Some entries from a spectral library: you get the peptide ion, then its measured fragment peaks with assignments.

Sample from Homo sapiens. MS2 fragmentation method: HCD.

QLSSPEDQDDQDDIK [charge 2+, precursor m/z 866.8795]
127.172 61
128.833 63
129.066 73
130.086 83 y1-NH3
147.113 146 y1
197.129 256
200.103 218
213.122 100
214.155 759 a2
224.139 113 b2-H2O
227.104 113 int(PE)
242.151 430 b2
249.940 91
259.238 92
260.198 552 y2
263.592 87
314.935 89
375.223 122 y3
379.422 101
380.191 141
381.178 107
395.407 136
418.851 109
454.981 110
474.149 122 int(DQDD)
542.676 129
618.311 134 y5
628.649 116
632.329 120
659.275 999 y11++
733.340 217 y6
848.380 138
857.872 628 precursor-H2O++
976.427 186 y8
1058.373 197
1059.348 180
1091.444 203 y9
1317.542 853 y11
1455.546 242 b13-H2O
1491.628 213 y13
1520.600 156
1523.273 170
1606.196 159
P(correct): 0.99

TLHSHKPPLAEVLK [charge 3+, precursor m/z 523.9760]
110.072 476 immonium H
115.087 77
120.081 940
129.103 623 y1-H2O
130.087 409 y1-NH3
143.082 119
143.118 75
145.098 157
147.113 496 y1
171.077 89
173.092 233
175.119 138
183.150 124
187.144 788 a2
207.087 64
211.144 95
215.139 202 b2
225.099 502
225.122 69
226.119 97
244.130 92
245.630 209
249.124 279
260.196 174 y2
262.140 249
266.162 365
277.119 95
282.181 67 int(PLA)
284.009 70
285.152 85
294.155 146
300.154 97 int(AEV)
308.201 61
313.150 69
314.137 116
326.137 127
334.188 118 b3-H2O
352.198 261 b3
353.194 265 int(SHK)
359.206 246
359.265 70 y3
362.159 71 int(HSH)
369.225 230
379.235 74 int(PPLA)
385.246 323 y7++
411.225 143 int(PLAE)
421.218 69 b4-H2O
430.741 150
433.772 926 y8++
435.237 75
436.230 89
439.230 112 b4
446.594 114
452.598 268 y12+++
472.242 108
482.193 91
482.307 255
490.251 209 int(HSHK)
499.263 69
508.276 223 int(PPLAE)
510.292 144 int(PLAEV)
530.284 79
548.295 98 a5
549.309 135
558.280 104 b5-H2O
559.349 175 y5
574.195 85
576.291 105 b5
579.349 75
597.333 128
605.340 71
606.332 123 b11++
607.347 253 int(PPLAEV)
609.866 109 y11++
620.353 94
623.376 73 int(PLAEVL)
638.236 78
638.733 84
647.242 153
649.334 95
650.339 148
654.735 164
655.869 102 b12++
672.429 110 y6
678.393 144 y12++
694.249 79
700.370 71
702.761 104
704.383 252 b6
712.253 121
717.405 799
720.431 174
769.483 755 y7
774.326 175
804.436 202
860.471 105
866.535 999 y8
873.400 147
905.493 123
994.636 84 y9
P(correct): 0.99

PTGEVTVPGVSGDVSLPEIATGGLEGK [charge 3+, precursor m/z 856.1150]
183.114 29
183.149 49
185.092 324
185.165 48
187.108 60 y2-NH3
199.108 146 b2
199.181 66
201.123 68
204.135 93 y2
211.143 59
212.103 67
213.087 51
213.160 46
226.118 69
227.103 252
228.134 68 a3
240.098 50
246.127 56
254.150 89 int(VPG)
256.130 150 b3
258.111 47
258.145 53
260.087 93 int(SGD)
274.123 256
276.156 55
277.119 45
315.166 69 y3-H2O
323.172 50
340.190 111
341.183 49 int(PGVS)
341.219 47
346.177 74
369.225 158
385.171 224 b4
386.118 46
411.223 64 int(PEIA)
423.170 59
437.186 164
484.242 210 b5
495.218 72
503.282 65 y5
513.232 326 int(PGVSGD)
516.288 52
536.273 78
536.786 45
560.306 151 y6
563.301 51
565.226 58
567.277 281 b6-H2O
584.303 55
585.290 155 b6
607.290 82
612.298 118
650.343 99
656.358 70 a7
661.354 199 y7
662.348 74
666.348 410 b7-H2O
681.323 193
684.357 355 b7
699.332 106
716.369 66
717.377 85
719.351 59
719.855 361
721.376 55
732.391 217 y8
733.383 70
737.370 171
739.389 54
794.398 79
808.406 243
812.412 61
820.385 54
835.399 58
838.416 64
845.474 185 y9
868.440 59
879.447 228
908.440 47
937.492 72 b10
962.471 48
974.512 97 y10
980.495 178
982.469 48
1033.501 48
1051.525 131
1053.553 86 y11-H2O
1071.569 999 y11
1118.575 59
1196.586 141 b13
1198.552 75
1244.577 55
1271.686 148 y13
1272.668 77
1341.652 150
1342.633 53
1364.649 51
1365.663 55
1438.700 275
P(correct): 0.99

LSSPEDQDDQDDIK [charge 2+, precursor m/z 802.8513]
129.103 30 y1-H2O
130.087 35 y1-NH3
131.015 20
134.565 19
136.445 22
137.409 17
147.113 59 y1
164.922 21
170.719 24
183.114 112 b2-H2O
185.093 50 int(SP)
185.114 23
186.319 25
199.108 107 int(PE-CO)
201.124 35 b2
227.103 60 int(PE)
260.198 212 y2
270.145 121 b3-H2O
294.953 182
296.124 47 int(SPE-H2O)
314.136 39 int(SPE)
342.129 72 int(PED)
344.159 35
390.771 33
429.159 39
442.262 34
457.238 40
490.255 44 y4
556.274 34
566.260 71
583.286 174
584.270 52
601.293 149 y5-NH3
618.307 53 y5
630.300 31
636.605 32
659.276 999 y11++
669.360 37
679.338 119
680.270 35
693.790 170 y12-H2O++
696.376 105
697.357 70
702.794 289 y12++
714.380 108
733.339 115 y6
749.027 36
755.798 53
848.366 151 y7
943.327 46
976.433 70 y8
1058.360 103
1091.456 275 y9
1202.488 50 y10-H2O
1220.489 145 y10
1317.547 148 y11
P(correct): 0.99